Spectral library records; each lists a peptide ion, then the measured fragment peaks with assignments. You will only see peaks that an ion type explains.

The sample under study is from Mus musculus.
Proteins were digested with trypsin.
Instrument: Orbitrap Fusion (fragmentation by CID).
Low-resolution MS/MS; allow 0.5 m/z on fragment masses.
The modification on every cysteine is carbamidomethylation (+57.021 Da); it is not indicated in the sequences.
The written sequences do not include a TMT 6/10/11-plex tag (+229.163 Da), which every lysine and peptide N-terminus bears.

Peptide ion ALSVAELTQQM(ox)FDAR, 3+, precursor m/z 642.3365
246.2  218 = y2+
361.3  278 = y3+
457.4  132 = b7++
473.4  1000 = a3+
507.1  147 = y8++
507.8  272 = b8++
600.5  113 = b4+
655.4  296 = y5+
671.5  210 = b5+
672.5  100 = b5+ isotope
709.7  163 = b11++
783.5  293 = y6+
800.6  308 = b6+
801.8  112 = b6+ isotope
911.5  160 = y7+
913.7  279 = b7+
1142.8  107 = b9+
Confidence in the match: confident